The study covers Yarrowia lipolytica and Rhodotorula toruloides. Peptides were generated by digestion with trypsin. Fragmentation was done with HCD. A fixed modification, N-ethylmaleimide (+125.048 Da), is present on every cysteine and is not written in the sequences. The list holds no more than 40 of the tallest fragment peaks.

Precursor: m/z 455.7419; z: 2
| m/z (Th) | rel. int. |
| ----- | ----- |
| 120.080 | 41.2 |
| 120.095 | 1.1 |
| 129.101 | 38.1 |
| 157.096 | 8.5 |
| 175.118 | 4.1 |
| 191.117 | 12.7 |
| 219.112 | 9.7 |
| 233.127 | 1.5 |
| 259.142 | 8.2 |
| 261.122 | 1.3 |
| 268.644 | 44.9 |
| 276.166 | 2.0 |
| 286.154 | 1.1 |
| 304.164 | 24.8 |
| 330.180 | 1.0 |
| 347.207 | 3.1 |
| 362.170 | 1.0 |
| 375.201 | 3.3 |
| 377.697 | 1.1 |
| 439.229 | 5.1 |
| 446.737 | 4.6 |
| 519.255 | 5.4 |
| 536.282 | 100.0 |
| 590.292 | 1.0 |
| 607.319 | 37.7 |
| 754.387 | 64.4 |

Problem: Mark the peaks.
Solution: 175.118 y1, 276.166 y2, 439.229 y3, 536.282 y4, 268.644 y4++, 607.319 y5, 754.387 y6, 377.697 y6++, 157.096 b2, 304.164 b3, 375.201 b4, 259.142 y2-NH3, 519.255 y4-NH3, 590.292 y5-NH3, 286.154 b3-H2O, 129.101 a2, 347.207 a4, 446.737 prec-H2O++, 191.117 FA-CO internal, 219.112 FA internal, 233.127 PY-CO internal, 261.122 PY internal, 362.170 PYT internal, 120.080 imm. F

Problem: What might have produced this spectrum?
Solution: GVFAPYTR (prob. 99%)